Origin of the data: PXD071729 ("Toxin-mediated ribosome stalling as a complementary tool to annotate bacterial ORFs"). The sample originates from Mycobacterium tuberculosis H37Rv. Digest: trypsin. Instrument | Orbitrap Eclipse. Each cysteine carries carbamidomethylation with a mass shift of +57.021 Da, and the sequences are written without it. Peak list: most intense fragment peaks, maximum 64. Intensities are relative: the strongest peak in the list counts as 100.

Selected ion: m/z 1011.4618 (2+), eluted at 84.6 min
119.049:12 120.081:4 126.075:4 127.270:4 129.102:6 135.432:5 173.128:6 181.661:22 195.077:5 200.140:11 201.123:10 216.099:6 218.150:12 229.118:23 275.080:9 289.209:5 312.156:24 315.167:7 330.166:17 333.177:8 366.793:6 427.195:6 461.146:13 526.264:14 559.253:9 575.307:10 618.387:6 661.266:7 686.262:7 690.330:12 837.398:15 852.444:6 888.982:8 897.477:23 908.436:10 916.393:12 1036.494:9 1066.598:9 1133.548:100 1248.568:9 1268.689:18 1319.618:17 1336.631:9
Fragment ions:
120.081	F immonium
129.102	y1-H2O
200.140	y2-H2O
201.123	a2
218.150	y2
229.118	b2
275.080	NC internal
312.156	b3-H2O
315.167	y3-H2O
330.166	b3
333.177	y3
461.146	NCAD internal
559.253	PGAAFD internal
575.307	y5
690.330	y6
837.398	y7
908.436	y8
1036.494	y10
1133.548	y11
1248.568	y12
1319.618	y13
Sequences that fit: {"VETVNCADPGAAFDELDAK": "99%"}
Theoretical neutral mass: 2020.9048 Da; Precursor error: +2.1 ppm; Matched intensity: 63%; Bonds covered: 12 of 18; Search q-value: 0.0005; Taxon: Mycobacterium tuberculosis; Observed mass: 2020.909 Da; Peptide ends: one end was not made by the enzyme; Order taken from the database: V1-E2, V4-C6, G10-A11, E15-L16, A18-K19